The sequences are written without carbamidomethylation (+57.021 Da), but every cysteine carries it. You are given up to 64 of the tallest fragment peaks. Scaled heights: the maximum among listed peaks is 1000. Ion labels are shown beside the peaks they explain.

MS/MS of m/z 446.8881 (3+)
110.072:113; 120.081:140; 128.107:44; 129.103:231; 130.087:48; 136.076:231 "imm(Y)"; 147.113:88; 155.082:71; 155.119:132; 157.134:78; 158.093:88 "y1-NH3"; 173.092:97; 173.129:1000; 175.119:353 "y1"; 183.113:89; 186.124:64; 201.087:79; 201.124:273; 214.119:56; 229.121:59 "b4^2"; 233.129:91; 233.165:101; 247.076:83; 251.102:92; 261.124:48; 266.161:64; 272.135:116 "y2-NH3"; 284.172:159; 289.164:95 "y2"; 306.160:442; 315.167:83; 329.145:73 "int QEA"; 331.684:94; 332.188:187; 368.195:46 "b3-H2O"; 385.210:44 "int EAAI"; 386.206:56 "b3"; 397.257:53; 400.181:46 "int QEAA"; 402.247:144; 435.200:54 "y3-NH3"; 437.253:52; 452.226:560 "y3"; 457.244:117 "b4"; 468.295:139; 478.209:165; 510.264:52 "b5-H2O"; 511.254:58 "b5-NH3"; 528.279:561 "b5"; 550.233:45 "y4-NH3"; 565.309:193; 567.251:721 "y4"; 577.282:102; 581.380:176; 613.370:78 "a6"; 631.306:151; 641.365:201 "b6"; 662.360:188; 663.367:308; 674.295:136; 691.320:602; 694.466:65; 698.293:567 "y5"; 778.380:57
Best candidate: KQEAAIMDYNR [very high]
Modifications: none
Calculated monoisotopic mass: 1337.6398 Da
Precursor error: +2.0 ppm
Matched intensity: 39%
Bonds covered: 8 of 10
Protein: Laminin subunit gamma-1 (LAMC1, P11047)
Location: 1567-1577

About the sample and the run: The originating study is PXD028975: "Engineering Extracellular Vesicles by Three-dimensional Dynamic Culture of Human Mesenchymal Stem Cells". This sample is of Homo sapiens origin. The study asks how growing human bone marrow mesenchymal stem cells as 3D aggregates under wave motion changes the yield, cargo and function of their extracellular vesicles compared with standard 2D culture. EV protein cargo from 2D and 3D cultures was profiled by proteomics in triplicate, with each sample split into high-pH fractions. The sample: strain: primary bone marrow mesenchymal stem cells; material: extracellular vesicles from conditioned medium; treatment: 3D dynamic aggregate culture; medium: alpha-MEM with 10% EV-depleted fetal bovine serum; extract: PEG precipitation, S-trap digest, high pH reversed-phase fractionation. The peptides come from proteins digested with trypsin. Instrument: Q Exactive HF.